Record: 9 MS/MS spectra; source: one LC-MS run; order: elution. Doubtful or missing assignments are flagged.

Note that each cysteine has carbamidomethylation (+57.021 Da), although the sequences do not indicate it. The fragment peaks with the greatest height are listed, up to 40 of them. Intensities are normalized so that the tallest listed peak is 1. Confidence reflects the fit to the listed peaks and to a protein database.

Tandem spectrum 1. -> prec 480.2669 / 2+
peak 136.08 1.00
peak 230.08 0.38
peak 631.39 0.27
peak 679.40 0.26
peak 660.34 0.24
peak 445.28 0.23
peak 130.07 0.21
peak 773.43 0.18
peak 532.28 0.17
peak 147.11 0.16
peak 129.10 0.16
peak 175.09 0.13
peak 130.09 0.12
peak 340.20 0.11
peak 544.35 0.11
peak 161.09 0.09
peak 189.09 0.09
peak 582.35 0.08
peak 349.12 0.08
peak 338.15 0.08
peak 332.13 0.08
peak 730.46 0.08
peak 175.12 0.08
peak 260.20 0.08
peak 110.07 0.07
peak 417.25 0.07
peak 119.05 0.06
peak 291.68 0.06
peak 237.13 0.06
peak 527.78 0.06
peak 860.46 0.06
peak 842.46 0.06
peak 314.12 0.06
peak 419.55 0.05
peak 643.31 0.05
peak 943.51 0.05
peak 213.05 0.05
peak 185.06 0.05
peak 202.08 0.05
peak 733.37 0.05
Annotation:
147.11,y1
260.20,y2
445.28,y4
544.35,y5
631.39,y6
730.46,y7
230.08,b2
129.10,y1-H2O
130.09,y1-NH3
213.05,b2-NH3
202.08,a2
ID: N(+0.98)NVSVANLK
Conf.: 50%
Runners-up: NN(+0.98)VSVANLK (45%)
Neutral mass: 958.519 Da

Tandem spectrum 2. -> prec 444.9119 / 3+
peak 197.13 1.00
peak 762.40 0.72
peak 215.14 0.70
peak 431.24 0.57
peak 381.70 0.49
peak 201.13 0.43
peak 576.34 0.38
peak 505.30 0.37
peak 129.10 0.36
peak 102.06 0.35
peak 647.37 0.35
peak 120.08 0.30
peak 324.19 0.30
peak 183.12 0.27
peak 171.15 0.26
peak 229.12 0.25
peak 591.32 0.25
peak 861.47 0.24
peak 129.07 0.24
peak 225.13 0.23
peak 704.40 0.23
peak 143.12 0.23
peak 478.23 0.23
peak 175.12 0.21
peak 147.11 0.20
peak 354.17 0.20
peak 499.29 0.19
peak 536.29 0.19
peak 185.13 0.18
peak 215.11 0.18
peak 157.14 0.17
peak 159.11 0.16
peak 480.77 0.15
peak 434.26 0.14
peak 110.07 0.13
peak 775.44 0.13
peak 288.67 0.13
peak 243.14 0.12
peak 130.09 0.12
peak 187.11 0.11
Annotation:
175.12,y1
434.26,y3
505.30,y4
576.34,y5
288.67,y5++
647.37,y6
324.19,y6++
762.40,y7
381.70,y7++
861.47,y8
431.24,y8++
480.77,y9++
243.14,b2
536.29,y10-H2O++
225.13,b2-H2O
354.17,b3-H2O
102.06,a1
215.14,a2
187.11,internal VD-CO
201.13,internal EV-CO
215.11,internal VD
229.12,internal EV
ID: EIEVVDAAAMKR as its M+1 isotope
Conf.: 99%
Molecular formula: C56H98N16O19S
Calculated mass: 1330.6915 Da
Neutral mass: 1331.714 Da (M+1 peak)

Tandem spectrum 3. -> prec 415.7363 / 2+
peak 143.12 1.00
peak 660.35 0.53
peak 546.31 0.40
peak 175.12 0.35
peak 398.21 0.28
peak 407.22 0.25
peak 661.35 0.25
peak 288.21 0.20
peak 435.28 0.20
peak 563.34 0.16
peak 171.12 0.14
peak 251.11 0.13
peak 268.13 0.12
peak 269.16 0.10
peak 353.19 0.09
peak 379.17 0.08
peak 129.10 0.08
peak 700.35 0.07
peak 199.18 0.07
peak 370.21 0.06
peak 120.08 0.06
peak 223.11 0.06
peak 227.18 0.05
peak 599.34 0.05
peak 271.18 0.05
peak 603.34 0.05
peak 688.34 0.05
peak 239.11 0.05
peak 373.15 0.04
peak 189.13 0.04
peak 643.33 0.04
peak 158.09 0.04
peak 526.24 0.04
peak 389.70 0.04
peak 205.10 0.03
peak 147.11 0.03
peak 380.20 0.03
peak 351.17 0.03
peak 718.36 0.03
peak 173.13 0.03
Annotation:
175.12,y1
288.21,y2
435.28,y3
563.34,y4
660.35,y5
171.12,b2
268.13,b3
158.09,y1-NH3
271.18,y2-NH3
546.31,y4-NH3
643.33,y5-NH3
379.17,b4-NH3
526.24,b5-NH3
143.12,a2
407.22,prec-NH3++
373.15,internal D(-18.01)QF
120.08,imm(F)
ID: GID(-18.01)QFIR
Conf.: 90%
Molecular formula: C38H59N11O10
Calculated mass: 829.4446 Da
Precursor mass error: +16.1 ppm
Neutral mass: 829.458 Da

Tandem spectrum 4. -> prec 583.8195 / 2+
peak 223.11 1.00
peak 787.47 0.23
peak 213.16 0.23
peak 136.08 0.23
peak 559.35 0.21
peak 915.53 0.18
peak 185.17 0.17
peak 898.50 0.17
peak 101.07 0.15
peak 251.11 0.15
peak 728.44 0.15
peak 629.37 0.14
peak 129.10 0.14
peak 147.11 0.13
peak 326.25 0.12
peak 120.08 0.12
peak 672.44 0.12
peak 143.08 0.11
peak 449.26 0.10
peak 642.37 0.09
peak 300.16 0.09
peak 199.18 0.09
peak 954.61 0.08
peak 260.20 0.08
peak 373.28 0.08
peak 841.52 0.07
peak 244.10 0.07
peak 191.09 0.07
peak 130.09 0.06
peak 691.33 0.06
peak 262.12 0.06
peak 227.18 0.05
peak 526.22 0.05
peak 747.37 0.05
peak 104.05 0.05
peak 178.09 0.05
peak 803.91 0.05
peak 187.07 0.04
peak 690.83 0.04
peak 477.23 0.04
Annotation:
147.11,y1
260.20,y2
373.28,y3
559.35,y5
672.44,y6
787.47,y7
915.53,y8
251.11,b2
129.10,y1-H2O
130.09,y1-NH3
898.50,y8-NH3
449.26,y8-H2O++
223.11,a2
187.07,internal GE
199.18,internal LL-CO
227.18,internal LL
244.10,internal QD
300.16,internal IGE
101.07,imm(Q)
136.08,imm(Y)
ID: SYQDIGELLK as its M+1 isotope
Conf.: 99%
Molecular formula: C52H84N12O18
Calculated mass: 1164.6027 Da
Neutral mass: 1165.624 Da (M+1 peak)

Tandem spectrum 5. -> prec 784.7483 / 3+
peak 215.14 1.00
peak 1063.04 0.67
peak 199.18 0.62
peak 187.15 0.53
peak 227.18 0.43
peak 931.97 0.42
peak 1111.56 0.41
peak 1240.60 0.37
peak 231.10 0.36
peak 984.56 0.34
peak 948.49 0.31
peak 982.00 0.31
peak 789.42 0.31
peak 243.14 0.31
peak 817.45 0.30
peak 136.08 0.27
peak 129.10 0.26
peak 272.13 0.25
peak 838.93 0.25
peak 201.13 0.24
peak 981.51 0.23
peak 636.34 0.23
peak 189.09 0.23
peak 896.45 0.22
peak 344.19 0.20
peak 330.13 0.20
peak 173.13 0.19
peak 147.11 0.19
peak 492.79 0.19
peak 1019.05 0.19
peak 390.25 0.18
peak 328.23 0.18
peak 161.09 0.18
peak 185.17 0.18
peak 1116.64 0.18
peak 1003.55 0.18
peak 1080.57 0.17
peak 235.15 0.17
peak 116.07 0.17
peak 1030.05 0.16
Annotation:
636.34,y12++
838.93,y15++
896.45,y16++
931.97,y17++
981.51,y18++
1063.04,y19++
227.18,b2
390.25,b3
1080.57,b9
199.18,a2
272.13,internal AEA
136.08,imm(Y)
982.00,y18++ M+1
ID: IIYVADYIEPGRDFPGVAEAR as its M+1 isotope
Conf.: 90%
Molecular formula: C108H163N27O32
Calculated mass: 2350.1957 Da
Neutral mass: 2351.223 Da (M+1 peak)

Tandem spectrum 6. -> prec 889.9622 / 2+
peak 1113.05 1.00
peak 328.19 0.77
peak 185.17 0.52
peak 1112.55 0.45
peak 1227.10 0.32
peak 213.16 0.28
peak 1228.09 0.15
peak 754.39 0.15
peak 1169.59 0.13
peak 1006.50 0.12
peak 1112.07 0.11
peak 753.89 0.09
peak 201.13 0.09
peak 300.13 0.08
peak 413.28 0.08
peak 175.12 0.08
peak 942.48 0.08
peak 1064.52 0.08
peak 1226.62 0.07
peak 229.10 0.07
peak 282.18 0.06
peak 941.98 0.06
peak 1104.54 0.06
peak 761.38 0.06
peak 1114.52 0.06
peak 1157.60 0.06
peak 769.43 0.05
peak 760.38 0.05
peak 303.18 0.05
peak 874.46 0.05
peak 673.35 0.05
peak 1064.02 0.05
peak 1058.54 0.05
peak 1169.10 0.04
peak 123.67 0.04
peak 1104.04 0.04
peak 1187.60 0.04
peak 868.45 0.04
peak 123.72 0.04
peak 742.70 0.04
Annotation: none made
ID: no confident match
Neutral mass: 1777.910 Da

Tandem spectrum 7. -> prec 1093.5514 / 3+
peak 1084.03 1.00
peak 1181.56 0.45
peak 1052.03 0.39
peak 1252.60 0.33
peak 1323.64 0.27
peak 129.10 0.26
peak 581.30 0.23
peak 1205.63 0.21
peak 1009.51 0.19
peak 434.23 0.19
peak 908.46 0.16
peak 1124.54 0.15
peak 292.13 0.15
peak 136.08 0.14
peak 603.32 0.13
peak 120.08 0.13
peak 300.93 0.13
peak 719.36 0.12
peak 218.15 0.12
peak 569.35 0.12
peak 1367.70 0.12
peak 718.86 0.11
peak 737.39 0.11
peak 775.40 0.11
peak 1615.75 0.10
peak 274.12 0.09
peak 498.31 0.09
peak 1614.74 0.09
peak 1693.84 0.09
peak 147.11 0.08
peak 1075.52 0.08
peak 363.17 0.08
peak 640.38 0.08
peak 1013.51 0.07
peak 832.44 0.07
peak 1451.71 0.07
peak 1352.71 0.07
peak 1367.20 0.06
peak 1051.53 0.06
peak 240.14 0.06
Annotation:
147.11,y1
218.15,y2
434.23,y4
581.30,y5
737.39,y7
908.46,y9
1009.51,y10
1124.54,y11
1181.56,y12
1252.60,y13
1323.64,y14
1451.71,y15
1614.74,y16
498.31,b5
569.35,b6
640.38,b7
718.86,b14++
775.40,b15++
129.10,y1-H2O
292.13,internal YQ
363.17,internal YQA
120.08,imm(F)
136.08,imm(Y)
719.36,b14++ M+1
1615.75,y16 M+1
ID: GKQLAAAM(+15.99)YNSGIDIIYQAAGDTGNGVFSEAK as its M+2 isotope
Conf.: 95%
Molecular formula: C142H222N38O49S
Calculated mass: 3275.5769 Da
Neutral mass: 3277.632 Da (M+2 peak)

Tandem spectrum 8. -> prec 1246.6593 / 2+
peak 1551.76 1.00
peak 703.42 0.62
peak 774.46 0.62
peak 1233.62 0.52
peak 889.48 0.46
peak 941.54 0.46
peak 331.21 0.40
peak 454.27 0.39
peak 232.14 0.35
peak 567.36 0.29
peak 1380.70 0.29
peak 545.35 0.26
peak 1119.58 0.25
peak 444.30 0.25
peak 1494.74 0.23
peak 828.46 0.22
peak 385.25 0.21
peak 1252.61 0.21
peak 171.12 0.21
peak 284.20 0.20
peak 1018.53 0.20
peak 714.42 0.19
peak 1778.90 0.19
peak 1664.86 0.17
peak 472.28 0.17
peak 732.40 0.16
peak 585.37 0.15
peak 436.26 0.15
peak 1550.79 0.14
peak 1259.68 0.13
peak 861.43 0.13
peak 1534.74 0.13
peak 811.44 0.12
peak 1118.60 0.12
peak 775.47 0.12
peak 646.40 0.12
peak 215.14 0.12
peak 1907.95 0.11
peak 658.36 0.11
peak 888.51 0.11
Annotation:
232.14,y2
331.21,y3
444.30,y4
545.35,y5
646.40,y6
703.42,y7
774.46,y8
889.48,y9
1018.53,y10
1119.58,y11
1233.62,y12
1380.70,y13
1494.74,y14
1551.76,y15
1664.86,y16
1778.90,y17
1907.95,y18
171.12,b2
284.20,b3
385.25,b4
472.28,b5
585.37,b6
714.42,b7
828.46,b8
941.54,b9
1259.68,b12
1534.74,y15-NH3
454.27,b5-H2O
567.36,b6-H2O
811.44,b8-NH3
215.14,internal IT
ID: AVITSLENLGNFNTEN(+0.98)AGTTIVRG
Conf.: 98%
Molecular formula: C106H174N30O39
Calculated mass: 2491.2554 Da
Precursor mass error: +19.5 ppm
Neutral mass: 2491.304 Da

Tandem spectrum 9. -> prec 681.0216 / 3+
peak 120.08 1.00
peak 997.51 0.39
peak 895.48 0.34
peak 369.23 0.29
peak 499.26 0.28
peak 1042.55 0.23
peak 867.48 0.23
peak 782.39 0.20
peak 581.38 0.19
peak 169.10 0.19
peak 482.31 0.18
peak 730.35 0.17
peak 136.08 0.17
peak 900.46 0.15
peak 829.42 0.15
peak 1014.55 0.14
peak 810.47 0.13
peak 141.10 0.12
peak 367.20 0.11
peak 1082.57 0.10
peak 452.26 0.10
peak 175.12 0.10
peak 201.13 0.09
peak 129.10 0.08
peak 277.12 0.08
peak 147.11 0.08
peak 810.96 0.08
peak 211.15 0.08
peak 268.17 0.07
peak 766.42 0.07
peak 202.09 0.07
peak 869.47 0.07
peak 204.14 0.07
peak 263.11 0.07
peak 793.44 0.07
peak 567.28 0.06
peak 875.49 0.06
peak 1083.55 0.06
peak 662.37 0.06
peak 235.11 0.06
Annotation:
147.11,y1
452.26,y4
567.28,y5
730.35,y6
829.42,y7
900.46,y8
997.51,y9
499.26,y9++
782.39,b6
895.48,b7
1042.55,b8
129.10,y1-H2O
201.13,y2-NH3
867.48,a7
1014.55,a8
141.10,internal PA-CO
169.10,internal PA
235.11,internal FS
263.11,internal DF
268.17,internal PAV
120.08,imm(F)
136.08,imm(Y)
ID: YRLEGYLFPAVYDFSAK as its M+2 isotope
Conf.: 99%
Molecular formula: C99H139N21O26
Calculated mass: 2038.0200 Da
Neutral mass: 2040.043 Da (M+2 peak)

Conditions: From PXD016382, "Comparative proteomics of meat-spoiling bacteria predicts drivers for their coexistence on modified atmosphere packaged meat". Experimental condition: material: bacterial cells; medium: meat simulation medium; time: exponential growth phase. The peptides result from digestion with trypsin. Instrument = Q Exactive HF-X; fragmentation = HCD.